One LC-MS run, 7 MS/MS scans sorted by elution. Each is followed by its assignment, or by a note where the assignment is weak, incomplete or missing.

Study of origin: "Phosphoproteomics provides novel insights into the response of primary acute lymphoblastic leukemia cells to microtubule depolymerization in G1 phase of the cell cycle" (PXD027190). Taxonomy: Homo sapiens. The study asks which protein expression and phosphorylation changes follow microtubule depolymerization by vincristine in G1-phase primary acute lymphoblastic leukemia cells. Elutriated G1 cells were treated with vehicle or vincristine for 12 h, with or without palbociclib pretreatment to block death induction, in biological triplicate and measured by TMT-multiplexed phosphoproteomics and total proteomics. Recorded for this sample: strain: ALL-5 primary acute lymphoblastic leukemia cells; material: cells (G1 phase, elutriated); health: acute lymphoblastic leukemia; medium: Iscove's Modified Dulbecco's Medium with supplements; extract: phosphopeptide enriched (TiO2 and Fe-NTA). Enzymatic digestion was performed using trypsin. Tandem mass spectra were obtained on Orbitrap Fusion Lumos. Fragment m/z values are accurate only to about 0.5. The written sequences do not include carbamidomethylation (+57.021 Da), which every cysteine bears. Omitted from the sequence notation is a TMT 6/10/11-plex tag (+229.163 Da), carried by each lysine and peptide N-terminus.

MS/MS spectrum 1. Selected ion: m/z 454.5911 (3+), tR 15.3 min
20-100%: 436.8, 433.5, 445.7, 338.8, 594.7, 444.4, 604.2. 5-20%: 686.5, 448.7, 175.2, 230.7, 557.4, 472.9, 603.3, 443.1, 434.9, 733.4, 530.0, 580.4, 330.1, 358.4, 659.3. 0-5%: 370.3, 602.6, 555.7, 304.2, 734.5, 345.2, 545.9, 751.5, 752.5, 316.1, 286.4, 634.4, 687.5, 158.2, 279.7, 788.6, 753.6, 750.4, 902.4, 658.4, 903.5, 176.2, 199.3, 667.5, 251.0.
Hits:
1. TLLESERER (99%)
Organism: Homo sapiens
Marked peaks: 158.2: y1-NH3, 175.2: y1, 230.7: y3^2+, 304.2: y2, 338.8: y5^2+, 443.1: b6-H2O^2+ or y3-NH3, 444.4: b2, 448.7: precursor-H2O^3+, 530.0: b7^2+, 557.4: b3, 594.7: b8^2+, 659.3: y5-NH3, 686.5: b4, 687.5: b4 isotope

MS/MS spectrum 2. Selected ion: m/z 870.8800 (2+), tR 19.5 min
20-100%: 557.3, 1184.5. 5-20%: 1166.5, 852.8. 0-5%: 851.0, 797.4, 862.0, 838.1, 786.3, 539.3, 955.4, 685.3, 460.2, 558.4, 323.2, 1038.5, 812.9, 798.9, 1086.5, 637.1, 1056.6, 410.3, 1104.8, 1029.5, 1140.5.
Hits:
1. TS[+79.9663]DVNETQPPQSE (75%)
2. T[+79.9663]SDVNETQPPQSE (15%)
Same sequence; the site is what is uncertain.
Organism: Homo sapiens
Marked peaks, taking the likeliest candidate: 460.2: y4, 539.3: y5-H2O, 557.3: y5, 558.4: y5 isotope, 685.3: y6, 786.3: y7, 862.0: precursor-H2O^2+, 955.4: b6, 1038.5: b7-H2O, 1056.6: b7, 1086.5: b8-H3PO4, 1166.5: b8-H2O, 1184.5: b8

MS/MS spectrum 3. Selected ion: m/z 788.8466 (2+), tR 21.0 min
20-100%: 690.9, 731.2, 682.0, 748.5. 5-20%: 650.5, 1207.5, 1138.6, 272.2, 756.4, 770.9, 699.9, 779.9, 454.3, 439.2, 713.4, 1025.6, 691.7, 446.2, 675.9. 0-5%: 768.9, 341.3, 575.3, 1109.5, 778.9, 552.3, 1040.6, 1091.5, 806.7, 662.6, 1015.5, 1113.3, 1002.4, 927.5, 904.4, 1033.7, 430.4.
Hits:
1. TDESS[+79.9663]PVLS[+79.9663]PR (95%)
Organism: Homo sapiens
Marked peaks: 272.2: y2, 341.3: y3-H3PO4, 439.2: y3, 446.2: b2, 454.3: y4-H3PO4, 552.3: y4, 575.3: b3, 650.5: y6-H3PO4, 748.5: y6, 779.9: precursor-H2O^2+, 904.4: y8-H3PO4, 927.5: b7-H3PO4, 1025.6: b7, 1040.6: b8-H3PO4, 1138.6: b8, 1207.5: b9-H3PO4

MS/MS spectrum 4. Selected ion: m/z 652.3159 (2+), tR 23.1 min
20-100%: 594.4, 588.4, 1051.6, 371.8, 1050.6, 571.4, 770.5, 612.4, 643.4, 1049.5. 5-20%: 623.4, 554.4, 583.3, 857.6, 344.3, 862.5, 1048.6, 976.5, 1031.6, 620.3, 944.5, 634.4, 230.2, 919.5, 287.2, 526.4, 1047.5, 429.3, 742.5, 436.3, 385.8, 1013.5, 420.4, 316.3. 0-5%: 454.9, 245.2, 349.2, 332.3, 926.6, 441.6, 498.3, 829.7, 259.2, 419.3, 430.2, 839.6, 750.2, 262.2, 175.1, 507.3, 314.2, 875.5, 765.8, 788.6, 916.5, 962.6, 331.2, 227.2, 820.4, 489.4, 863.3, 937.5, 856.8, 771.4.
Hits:
1. GGPIS[+79.9663]FSSSR (99%)
Organism: Homo sapiens
Marked peaks: 175.1: y1, 245.2: y2-NH3, 259.2: a1, 262.2: y2, 287.2: b1, 316.3: a2, 332.3: y3-NH3, 344.3: b2, 349.2: y3, 419.3: y4-NH3, 436.3: y4, 526.4: a4, 554.4: b4, 583.3: y5, 623.4: b5-H3PO4, 643.4: precursor-H2O^2+, 750.2: y6, 770.5: b6-H3PO4, 771.4: b6-H3PO4 isotope, 857.6: b7-H3PO4, 862.5: y8-H3PO4, 919.5: y9-H3PO4, 937.5: b7-H2O, 944.5: b8-H3PO4, 1031.6: b9-H3PO4

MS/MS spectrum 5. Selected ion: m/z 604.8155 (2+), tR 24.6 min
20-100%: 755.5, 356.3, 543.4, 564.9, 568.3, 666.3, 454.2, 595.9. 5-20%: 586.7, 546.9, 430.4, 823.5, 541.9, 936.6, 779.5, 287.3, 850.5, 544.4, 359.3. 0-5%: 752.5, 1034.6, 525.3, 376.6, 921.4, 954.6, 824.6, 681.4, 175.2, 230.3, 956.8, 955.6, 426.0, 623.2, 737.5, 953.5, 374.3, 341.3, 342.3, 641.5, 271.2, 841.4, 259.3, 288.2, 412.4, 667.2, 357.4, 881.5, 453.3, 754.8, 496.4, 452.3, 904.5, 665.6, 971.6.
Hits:
1. GS[+79.9663]PDLAALR (99%)
Organism: Homo sapiens
Marked peaks: 175.2: y1, 259.3: a1, 271.2: y2-NH3, 287.3: b1, 341.3: y3-H2O, 356.3: b2-H3PO4, 357.4: b2-H3PO4 isotope, 359.3: y3, 430.4: y4, 453.3: b3-H3PO4, 454.2: b2, 543.4: y5, 544.4: y5 isotope, 568.3: b4-H3PO4, 595.9: precursor-H2O^2+, 641.5: y6-NH3, 666.3: b4, 667.2: b4 isotope, 681.4: b5-H3PO4, 737.5: y7-H2O, 752.5: b6-H3PO4, 755.5: y7, 779.5: b5, 823.5: b7-H3PO4, 824.6: y8-H3PO4, 850.5: b6, 921.4: b7, 936.6: b8-H3PO4, 1034.6: b8

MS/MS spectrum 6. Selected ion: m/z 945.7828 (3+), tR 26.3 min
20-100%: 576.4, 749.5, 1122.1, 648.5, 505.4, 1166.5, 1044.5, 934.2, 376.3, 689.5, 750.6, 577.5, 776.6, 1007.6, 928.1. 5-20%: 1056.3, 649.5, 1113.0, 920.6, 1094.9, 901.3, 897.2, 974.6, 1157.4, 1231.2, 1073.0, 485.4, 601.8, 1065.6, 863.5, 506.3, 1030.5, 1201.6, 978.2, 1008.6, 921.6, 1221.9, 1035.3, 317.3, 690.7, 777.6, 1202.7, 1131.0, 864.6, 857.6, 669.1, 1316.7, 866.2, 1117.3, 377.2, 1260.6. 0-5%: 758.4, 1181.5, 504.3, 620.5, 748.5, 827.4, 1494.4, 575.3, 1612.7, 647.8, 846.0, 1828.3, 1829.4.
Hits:
1. SPAYTPQNLDS[+79.9663]ESESGSSIAEK (70%)
2. SPAYTPQNLDSES[+79.9663]ESGSSIAEK (25%)
Same sequence; the site is what is uncertain.
Organism: Homo sapiens
Marked peaks, taking the likeliest candidate: 317.3: b1, 376.3: y1, 377.2: y1 isotope, 485.4: b3, 504.3: y8^2+, 505.4: y2, 506.3: y2 isotope, 576.4: y3, 577.5: y3 isotope, 620.5: a4, 648.5: b4, 649.5: b4 isotope, 689.5: y4, 690.7: y4 isotope, 749.5: b5, 750.6: b5 isotope, 776.6: y5, 777.6: y5 isotope, 863.5: y6, 864.6: y6 isotope, 920.6: y7, 921.6: y7 isotope, 974.6: b7, 978.2: b16-H2O^2+, 1007.6: y8, 1008.6: y8 isotope, 1030.5: b17^2+, 1035.3: y17-H2O^2+, 1094.9: y18^2+, 1117.3: b20-H3PO4^2+, 1166.5: b20^2+, 1181.5: b21-H3PO4^2+, 1201.6: b9, 1316.7: b10, 1612.7: b12

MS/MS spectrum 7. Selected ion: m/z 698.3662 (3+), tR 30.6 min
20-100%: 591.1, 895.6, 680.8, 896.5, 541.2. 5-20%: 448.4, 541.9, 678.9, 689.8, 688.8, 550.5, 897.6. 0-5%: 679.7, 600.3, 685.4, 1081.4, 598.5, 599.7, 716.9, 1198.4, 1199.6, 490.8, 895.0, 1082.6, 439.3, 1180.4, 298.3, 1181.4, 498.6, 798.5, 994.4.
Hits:
1. SDSQAS[+79.9663]LTVPLSPQVVR (65%)
2. SDS[+79.9663]QASLTVPLSPQVVR (10%)
3. S[+79.9663]DSQASLTVPLSPQVVR (5%)
4. other (20%)
Same sequence; the site is what is uncertain.
Organism: Homo sapiens
Marked peaks, taking the likeliest candidate: 448.4: y8^2+, 541.2: b8-H2O^2+, 550.5: b8^2+, 591.1: b9-H2O^2+, 598.5: y5, 685.4: y6, 688.8: y12^2+, 798.5: y7, 895.6: y8, 896.5: y8 isotope, 1081.4: b8-H2O, 1082.6: b8-H2O isotope, 1198.4: b9